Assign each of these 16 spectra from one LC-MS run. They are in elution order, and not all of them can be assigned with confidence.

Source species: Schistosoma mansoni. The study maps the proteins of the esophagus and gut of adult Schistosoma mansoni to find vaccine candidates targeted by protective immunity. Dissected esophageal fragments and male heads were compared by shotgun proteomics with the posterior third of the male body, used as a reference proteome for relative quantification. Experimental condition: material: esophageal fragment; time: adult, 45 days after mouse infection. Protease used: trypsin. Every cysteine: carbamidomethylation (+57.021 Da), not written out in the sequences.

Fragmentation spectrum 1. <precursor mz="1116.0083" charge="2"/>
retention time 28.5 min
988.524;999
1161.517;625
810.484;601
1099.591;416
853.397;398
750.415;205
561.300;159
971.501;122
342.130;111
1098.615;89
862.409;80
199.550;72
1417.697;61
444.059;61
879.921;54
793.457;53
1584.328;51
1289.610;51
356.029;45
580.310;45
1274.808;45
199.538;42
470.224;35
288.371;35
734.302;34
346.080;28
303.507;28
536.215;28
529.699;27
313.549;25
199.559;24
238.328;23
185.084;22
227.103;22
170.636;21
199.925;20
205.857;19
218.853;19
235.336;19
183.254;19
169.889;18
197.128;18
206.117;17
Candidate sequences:
  EIDDPEDKKPSDWDEREK 90%
Fragment annotation: 561.300 (y(4)), 862.409 (y(6)), 1161.517 (y(9)), 1289.610 (y(10)), 1417.697 (y(11)), 879.921 (y(14)^2+), 342.130 (int. DPE), 470.224 (int. PEDK)

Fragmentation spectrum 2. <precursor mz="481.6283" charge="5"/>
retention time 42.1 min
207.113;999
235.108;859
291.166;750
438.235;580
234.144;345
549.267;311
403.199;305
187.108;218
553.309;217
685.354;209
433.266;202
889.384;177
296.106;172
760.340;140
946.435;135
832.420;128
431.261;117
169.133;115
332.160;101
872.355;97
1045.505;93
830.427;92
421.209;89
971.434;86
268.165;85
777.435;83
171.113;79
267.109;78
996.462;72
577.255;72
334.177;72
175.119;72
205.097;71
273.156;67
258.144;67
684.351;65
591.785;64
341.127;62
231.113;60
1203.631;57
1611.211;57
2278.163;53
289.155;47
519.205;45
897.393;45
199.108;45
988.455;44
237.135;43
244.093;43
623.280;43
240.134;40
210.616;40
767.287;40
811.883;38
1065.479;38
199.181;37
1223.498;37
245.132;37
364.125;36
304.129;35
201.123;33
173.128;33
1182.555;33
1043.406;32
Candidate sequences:
  YAVSVLQDHEHHVCYQFGSK 90%
Fragment annotation: 234.144 (y(2)), 291.166 (y(3)), 438.235 (y(4)), 889.384 (y(7)), 988.455 (y(8)), 235.108 (b(2)), 334.177 (b(3)), 421.209 (b(4)), 273.156 (y(3)-H2O), 210.616 (y(4)-H2O^2+), 549.267 (y(5)-NH3), 872.355 (y(7)-NH3), 971.434 (y(8)-NH3), 623.280 (y(10)-NH3^2+), 403.199 (b(4)-H2O), 207.113 (a(2)), 171.113 (int. AV), 187.108 (int. VS), 205.097 (int. FG), 237.135 (int. HV), 240.134 (int. AVS-H2O), 244.093 (int. QD), 258.144 (int. AVS), 267.109 (int. HE)

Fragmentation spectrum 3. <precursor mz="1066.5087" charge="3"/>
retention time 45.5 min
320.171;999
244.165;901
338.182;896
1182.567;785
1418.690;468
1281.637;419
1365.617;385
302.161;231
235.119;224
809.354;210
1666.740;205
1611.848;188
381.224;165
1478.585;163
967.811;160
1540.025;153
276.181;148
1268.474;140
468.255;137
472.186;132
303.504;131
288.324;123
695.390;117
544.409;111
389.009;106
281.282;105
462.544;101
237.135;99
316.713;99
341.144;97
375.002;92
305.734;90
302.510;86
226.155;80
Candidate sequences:
  ISHPENMESINLGDEIHVEQTENISHPK 90%
Fragment annotation: 244.165 (y(2)), 381.224 (y(3)), 468.255 (y(4)), 695.390 (y(6)), 1182.567 (y(10)), 1281.637 (y(11)), 1418.690 (y(12)), 338.182 (b(3)), 809.354 (b(7)), 1666.740 (b(15)), 1365.617 (b(24)^2+), 226.155 (y(2)-H2O), 320.171 (b(3)-H2O), 235.119 (int. HP), 237.135 (int. HV), 341.144 (int. PEN), 472.186 (int. PENM)

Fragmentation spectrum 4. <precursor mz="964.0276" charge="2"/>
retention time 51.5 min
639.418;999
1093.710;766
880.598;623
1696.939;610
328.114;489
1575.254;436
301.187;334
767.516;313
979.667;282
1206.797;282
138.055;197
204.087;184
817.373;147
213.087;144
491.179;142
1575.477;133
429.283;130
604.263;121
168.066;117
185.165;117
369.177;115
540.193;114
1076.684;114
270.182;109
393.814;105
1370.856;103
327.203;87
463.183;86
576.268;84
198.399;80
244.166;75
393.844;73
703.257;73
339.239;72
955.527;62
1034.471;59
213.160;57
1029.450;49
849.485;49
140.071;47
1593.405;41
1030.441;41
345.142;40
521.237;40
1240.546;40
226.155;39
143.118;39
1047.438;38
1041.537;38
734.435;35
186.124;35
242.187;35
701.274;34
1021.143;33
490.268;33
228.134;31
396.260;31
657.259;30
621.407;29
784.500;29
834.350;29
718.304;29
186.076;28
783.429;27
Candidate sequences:
  ETPDDYLNVLKPIKGPK 99%
Fragment annotation: 244.166 (y(2)), 301.187 (y(3)), 429.283 (y(4)), 639.418 (y(6)), 767.516 (y(7)), 880.598 (y(8)), 979.667 (y(9)), 1093.710 (y(10)), 1206.797 (y(11)), 834.350 (b(7)), 226.155 (y(2)-H2O), 1076.684 (y(10)-NH3), 734.435 (y(13)-NH3^2+), 213.087 (b(2)-H2O), 540.193 (b(5)-H2O), 703.257 (b(6)-H2O), 1029.450 (b(9)-H2O), 1030.441 (b(9)-NH3), 955.527 (precursor-NH3^2+), 185.165 (int. VL-CO), 186.124 (int. KG), 213.160 (int. VL), 228.134 (int. LN), 242.187 (int. LK), 327.203 (int. LNV), 328.114 (int. PDD), 339.239 (int. LKP), 396.260 (int. PIKG), 490.268 (int. YLNV), 491.179 (int. PDDY), 604.263 (int. PDDYL), 718.304 (int. PDDYLN)

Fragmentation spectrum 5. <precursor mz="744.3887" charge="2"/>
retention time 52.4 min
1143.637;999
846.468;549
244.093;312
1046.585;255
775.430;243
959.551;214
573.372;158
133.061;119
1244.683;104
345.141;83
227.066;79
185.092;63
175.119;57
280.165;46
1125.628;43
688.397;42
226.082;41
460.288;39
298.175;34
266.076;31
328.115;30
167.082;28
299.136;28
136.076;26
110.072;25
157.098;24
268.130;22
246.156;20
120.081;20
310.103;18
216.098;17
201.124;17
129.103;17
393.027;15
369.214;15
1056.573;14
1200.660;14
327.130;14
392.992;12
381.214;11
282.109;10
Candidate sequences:
  DQTPSIASDITIAR 99%
Fragment annotation: 175.119 (y(1)), 246.156 (y(2)), 460.288 (y(4)), 573.372 (y(5)), 688.397 (y(6)), 775.430 (y(7)), 846.468 (y(8)), 959.551 (y(9)), 1046.585 (y(10)), 1143.637 (y(11)), 1244.683 (y(12)), 244.093 (b(2)), 345.141 (b(3)), 1125.628 (y(11)-H2O), 226.082 (b(2)-H2O), 227.066 (b(2)-NH3), 327.130 (b(3)-H2O), 328.115 (b(3)-NH3), 216.098 (a(2)), 157.098 (int. PS-CO), 167.082 (int. PS-H2O), 185.092 (int. PS), 201.124 (int. SI), 280.165 (int. PSI-H2O), 298.175 (int. PSI), 369.214 (int. PSIA)

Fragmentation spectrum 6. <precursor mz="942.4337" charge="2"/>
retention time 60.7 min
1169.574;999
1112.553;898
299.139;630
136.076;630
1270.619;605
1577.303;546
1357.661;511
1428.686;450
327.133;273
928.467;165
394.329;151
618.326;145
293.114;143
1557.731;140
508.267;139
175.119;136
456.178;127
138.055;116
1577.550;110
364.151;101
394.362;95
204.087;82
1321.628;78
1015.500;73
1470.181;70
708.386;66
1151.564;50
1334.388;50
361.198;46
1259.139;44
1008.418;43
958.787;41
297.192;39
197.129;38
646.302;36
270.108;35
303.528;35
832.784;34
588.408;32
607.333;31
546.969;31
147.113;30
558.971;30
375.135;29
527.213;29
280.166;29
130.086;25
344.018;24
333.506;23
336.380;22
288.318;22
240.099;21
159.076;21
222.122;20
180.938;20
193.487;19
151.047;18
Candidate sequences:
  YYEASTGPSGYTVFWR 99%
Fragment annotation: 175.119 (y(1)), 361.198 (y(2)), 508.267 (y(3)), 607.333 (y(4)), 708.386 (y(5)), 928.467 (y(7)), 1015.500 (y(8)), 1112.553 (y(9)), 1169.574 (y(10)), 1270.619 (y(11)), 1357.661 (y(12)), 1428.686 (y(13)), 1557.731 (y(14)), 327.133 (b(2)), 456.178 (b(3)), 527.213 (b(4)), 1151.564 (y(10)-H2O), 299.139 (a(2)), 159.076 (int. AS), 293.114 (int. YE), 364.151 (int. YEA), 136.076 (immonium Y)

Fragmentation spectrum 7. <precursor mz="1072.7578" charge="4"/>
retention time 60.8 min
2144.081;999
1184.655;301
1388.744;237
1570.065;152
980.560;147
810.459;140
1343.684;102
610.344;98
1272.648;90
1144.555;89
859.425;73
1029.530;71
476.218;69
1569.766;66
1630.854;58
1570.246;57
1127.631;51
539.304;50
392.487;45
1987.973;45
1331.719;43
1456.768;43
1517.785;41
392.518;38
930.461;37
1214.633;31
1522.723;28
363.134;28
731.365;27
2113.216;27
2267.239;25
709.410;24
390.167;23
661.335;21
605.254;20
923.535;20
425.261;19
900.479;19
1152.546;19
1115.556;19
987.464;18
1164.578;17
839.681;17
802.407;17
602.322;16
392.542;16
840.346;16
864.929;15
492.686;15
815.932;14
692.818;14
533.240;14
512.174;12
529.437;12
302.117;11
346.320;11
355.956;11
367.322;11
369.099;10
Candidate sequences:
  SM(+15.99)QLGKPYETNSAVTAM(+15.99)SNQENEDLEGFGFGLTVANHIR 90%
Fragment annotation: 425.261 (y(3)), 539.304 (y(4)), 610.344 (y(5)), 709.410 (y(6)), 810.459 (y(7)), 923.535 (y(8)), 980.560 (y(9)), 1127.631 (y(10)), 1184.655 (y(11)), 1331.719 (y(12)), 1388.744 (y(13)), 1517.785 (y(14)), 1630.854 (y(15)), 815.932 (y(15)^2+), 363.134 (b(3)), 476.218 (b(4)), 533.240 (b(5)), 661.335 (b(6)), 1522.723 (b(14)), 864.929 (y(16)-NH3^2+), 390.167 (int. PYE), 605.254 (int. PYETN)

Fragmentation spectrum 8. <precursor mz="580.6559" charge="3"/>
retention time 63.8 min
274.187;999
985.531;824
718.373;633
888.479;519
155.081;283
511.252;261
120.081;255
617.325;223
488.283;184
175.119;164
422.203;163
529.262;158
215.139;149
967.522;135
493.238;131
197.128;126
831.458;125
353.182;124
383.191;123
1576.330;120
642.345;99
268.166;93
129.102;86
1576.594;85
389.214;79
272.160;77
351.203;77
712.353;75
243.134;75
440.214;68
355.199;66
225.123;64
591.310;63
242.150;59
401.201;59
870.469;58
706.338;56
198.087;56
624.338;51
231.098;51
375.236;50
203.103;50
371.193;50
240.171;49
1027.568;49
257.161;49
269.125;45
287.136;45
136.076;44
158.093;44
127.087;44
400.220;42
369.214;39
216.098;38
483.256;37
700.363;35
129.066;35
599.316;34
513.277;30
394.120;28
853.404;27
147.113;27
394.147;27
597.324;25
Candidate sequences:
  EIQSAIIPGLTEVDVR 99%
Fragment annotation: 175.119 (y(1)), 274.187 (y(2)), 389.214 (y(3)), 488.283 (y(4)), 617.325 (y(5)), 718.373 (y(6)), 831.458 (y(7)), 888.479 (y(8)), 985.531 (y(9)), 243.134 (b(2)), 371.193 (b(3)), 529.262 (b(5)), 642.345 (b(6)), 158.093 (y(1)-NH3), 257.161 (y(2)-NH3), 599.316 (y(5)-H2O), 700.363 (y(6)-H2O), 870.469 (y(8)-H2O), 967.522 (y(9)-H2O), 225.123 (b(2)-H2O), 353.182 (b(3)-H2O), 440.214 (b(4)-H2O), 511.252 (b(5)-H2O), 624.338 (b(6)-H2O), 215.139 (a(2)), 127.087 (int. PG-CO), 155.081 (int. PG), 198.087 (int. QS-H2O), 203.103 (int. TE-CO), 216.098 (int. QS), 231.098 (int. TE), 242.150 (int. IQ), 268.166 (int. IPG), 269.125 (int. QSA-H2O), 272.160 (int. SAI), 287.136 (int. QSA), 369.214 (int. PGLT), 400.220 (int. IQSA), 401.201 (int. GLTE), 597.324 (int. PGLTEV)

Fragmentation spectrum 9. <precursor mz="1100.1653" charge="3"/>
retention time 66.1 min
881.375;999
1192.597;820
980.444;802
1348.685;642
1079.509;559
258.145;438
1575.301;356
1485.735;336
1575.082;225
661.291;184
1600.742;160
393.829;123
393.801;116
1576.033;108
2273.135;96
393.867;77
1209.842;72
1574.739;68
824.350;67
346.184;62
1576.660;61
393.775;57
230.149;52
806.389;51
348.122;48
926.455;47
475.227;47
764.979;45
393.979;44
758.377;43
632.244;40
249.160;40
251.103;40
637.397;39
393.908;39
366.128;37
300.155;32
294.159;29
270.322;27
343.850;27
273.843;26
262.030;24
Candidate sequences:
  SGIYSDTDCEGTLDALDHGVLVVGYGEENGR 90%
Fragment annotation: 346.184 (y(3)), 475.227 (y(4)), 661.291 (y(6)), 824.350 (y(7)), 881.375 (y(8)), 980.444 (y(9)), 1079.509 (y(10)), 1192.597 (y(11)), 1348.685 (y(13)), 1485.735 (y(14)), 258.145 (b(3)), 230.149 (a(3)), 251.103 (int. YS), 300.155 (int. LDA), 348.122 (int. YSD-H2O), 366.128 (int. YSD)

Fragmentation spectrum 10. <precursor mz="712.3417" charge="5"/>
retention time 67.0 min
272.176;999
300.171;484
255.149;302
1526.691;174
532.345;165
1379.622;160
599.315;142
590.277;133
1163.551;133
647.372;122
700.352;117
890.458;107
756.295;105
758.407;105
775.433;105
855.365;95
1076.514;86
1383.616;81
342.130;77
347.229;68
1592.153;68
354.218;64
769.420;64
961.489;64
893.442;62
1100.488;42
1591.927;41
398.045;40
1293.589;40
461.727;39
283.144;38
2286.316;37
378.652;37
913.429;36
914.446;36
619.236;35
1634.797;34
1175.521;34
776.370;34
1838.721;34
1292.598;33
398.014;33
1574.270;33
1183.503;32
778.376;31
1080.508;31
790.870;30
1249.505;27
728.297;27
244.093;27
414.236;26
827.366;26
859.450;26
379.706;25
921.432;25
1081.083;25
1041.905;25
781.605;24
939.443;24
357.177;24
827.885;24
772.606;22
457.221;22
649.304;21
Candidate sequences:
  WIVPEDYNHVQAEVTHLFSESDADQDGKLSK 90%
Fragment annotation: 347.229 (y(3)), 532.345 (y(5)), 647.372 (y(6)), 775.433 (y(7)), 890.458 (y(8)), 961.489 (y(9)), 1076.514 (y(10)), 1163.551 (y(11)), 1292.598 (y(12)), 1379.622 (y(13)), 1526.691 (y(14)), 939.443 (y(17)^2+), 300.171 (b(2)), 758.407 (y(7)-NH3), 379.706 (y(7)-NH3^2+), 1080.508 (y(20)-NH3^2+), 1383.616 (b(24)-NH3^2+), 272.176 (a(2)), 244.093 (int. DQ), 342.130 (int. PED), 414.236 (int. DGKL), 619.236 (int. PEDYN), 756.295 (int. PEDYNH)

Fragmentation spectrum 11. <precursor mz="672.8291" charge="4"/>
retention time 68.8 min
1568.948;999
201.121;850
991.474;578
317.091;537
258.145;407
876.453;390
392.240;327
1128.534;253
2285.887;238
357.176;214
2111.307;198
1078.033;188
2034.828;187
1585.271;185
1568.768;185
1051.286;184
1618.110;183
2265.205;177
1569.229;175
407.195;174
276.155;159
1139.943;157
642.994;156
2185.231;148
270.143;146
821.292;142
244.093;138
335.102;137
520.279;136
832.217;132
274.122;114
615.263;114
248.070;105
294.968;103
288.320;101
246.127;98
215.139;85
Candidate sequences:
  SLSSCLDGLKADIEAHDINELMEK 90%
Fragment annotation: 276.155 (y(2)), 407.195 (y(3)), 520.279 (y(4)), 876.453 (y(7)), 991.474 (y(8)), 1128.534 (y(9)), 201.121 (b(2)), 258.145 (y(2)-H2O), 270.143 (b(3)-H2O), 357.176 (b(4)-H2O), 317.091 (int. SSC-H2O), 335.102 (int. SSC)

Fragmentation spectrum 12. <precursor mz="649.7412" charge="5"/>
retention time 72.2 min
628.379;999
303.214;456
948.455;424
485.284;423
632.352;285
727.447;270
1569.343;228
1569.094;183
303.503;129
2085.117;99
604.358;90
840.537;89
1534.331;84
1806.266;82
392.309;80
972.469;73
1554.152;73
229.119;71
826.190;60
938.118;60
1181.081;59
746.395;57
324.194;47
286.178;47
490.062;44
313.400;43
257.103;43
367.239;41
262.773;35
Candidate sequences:
  RITNFNSDLADSVVYAHLMEQIVPIDKR 90%
Fragment annotation: 303.214 (y(2)), 628.379 (y(5)), 727.447 (y(6)), 840.537 (y(7)), 485.284 (b(4)), 632.352 (b(5)), 746.395 (b(6)), 948.455 (b(8)), 604.358 (a(5)), 229.119 (int. DL), 286.178 (int. SVV)

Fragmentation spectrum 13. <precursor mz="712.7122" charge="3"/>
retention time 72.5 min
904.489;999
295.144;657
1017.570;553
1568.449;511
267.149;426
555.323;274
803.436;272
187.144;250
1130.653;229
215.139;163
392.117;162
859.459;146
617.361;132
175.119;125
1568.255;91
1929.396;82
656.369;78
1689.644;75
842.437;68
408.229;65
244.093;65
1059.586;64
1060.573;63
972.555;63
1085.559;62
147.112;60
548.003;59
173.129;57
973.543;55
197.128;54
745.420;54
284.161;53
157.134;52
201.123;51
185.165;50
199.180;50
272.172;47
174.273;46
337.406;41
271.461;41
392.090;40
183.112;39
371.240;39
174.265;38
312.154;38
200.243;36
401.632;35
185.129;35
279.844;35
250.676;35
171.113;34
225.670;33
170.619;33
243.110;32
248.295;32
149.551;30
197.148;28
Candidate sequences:
  TLDQIYETLSINQTVLER 90%
Fragment annotation: 175.119 (y(1)), 617.361 (y(5)), 745.420 (y(6)), 859.459 (y(7)), 972.555 (y(8)), 1059.586 (y(9)), 215.139 (b(2)), 842.437 (y(7)-NH3), 197.128 (b(2)-H2O), 312.154 (b(3)-H2O), 187.144 (a(2))
Apparently also in the isolation window: FFIITFTPSVPR [z=2] - 272.172 (y(2)), 295.144 (b(2)), 371.240 (y(3)), 408.229 (b(3)), 555.323 (y(5)), 656.369 (y(6)), 803.436 (y(7)), 904.489 (y(8)), 1017.570 (y(9)), 1130.653 (y(10))

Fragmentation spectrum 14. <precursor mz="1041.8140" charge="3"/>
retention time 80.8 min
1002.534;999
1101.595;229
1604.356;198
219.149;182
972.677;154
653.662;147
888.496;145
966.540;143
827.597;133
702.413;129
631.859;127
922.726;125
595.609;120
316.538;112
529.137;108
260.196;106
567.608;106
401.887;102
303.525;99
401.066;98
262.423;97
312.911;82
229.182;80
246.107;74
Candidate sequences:
  VFGDNMDFTNDTSM(+15.99)LNGFVNWNQTVIK 35%
  VFGDNM(+15.99)DFTNDTSMLNGFVNWNQTVIK 25%
Localization is not certain.
Fragment annotation for the first candidate: 260.196 (y(2)), 702.413 (y(6)), 888.496 (y(7)), 1002.534 (y(8)), 1101.595 (y(9)), 219.149 (a(2))

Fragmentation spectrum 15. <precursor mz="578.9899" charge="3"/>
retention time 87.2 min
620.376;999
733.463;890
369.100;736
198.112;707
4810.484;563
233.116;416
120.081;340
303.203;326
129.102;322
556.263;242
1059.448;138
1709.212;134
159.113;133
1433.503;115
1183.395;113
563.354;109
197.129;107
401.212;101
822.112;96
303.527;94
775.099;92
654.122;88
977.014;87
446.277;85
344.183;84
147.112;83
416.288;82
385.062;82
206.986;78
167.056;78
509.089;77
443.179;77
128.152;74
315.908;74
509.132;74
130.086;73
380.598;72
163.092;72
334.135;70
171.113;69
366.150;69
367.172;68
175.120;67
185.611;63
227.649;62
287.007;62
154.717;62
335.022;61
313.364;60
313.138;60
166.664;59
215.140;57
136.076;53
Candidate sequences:
  ITETELESVLGFLGVK 99%
Fragment annotation: 147.112 (y(1)), 303.203 (y(3)), 416.288 (y(4)), 563.354 (y(5)), 620.376 (y(6)), 733.463 (y(7)), 215.140 (b(2)), 344.183 (b(3)), 129.102 (y(1)-H2O), 130.086 (y(1)-NH3), 197.129 (b(2)-H2O), 556.263 (b(5)-H2O), 120.081 (immonium F)

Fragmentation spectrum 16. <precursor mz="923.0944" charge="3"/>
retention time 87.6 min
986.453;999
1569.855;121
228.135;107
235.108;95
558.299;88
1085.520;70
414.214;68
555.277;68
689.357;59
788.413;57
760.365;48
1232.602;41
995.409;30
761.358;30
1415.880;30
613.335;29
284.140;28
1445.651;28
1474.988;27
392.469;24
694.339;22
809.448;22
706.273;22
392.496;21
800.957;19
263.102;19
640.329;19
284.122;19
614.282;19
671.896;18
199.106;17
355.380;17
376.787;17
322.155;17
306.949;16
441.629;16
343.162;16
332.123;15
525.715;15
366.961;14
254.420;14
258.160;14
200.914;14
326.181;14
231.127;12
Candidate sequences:
  DFSWSPSDNILAYWVPESDNTPAR 60%
Fragment annotation: 558.299 (y(5)), 760.365 (y(7)), 986.453 (y(9)), 1085.520 (y(10)), 263.102 (b(2)), 326.181 (y(3)-NH3), 332.123 (b(3)-H2O), 235.108 (a(2)), 199.106 (int. TP), 228.135 (int. NI), 343.162 (int. DNI), 640.329 (int. PSDNIL)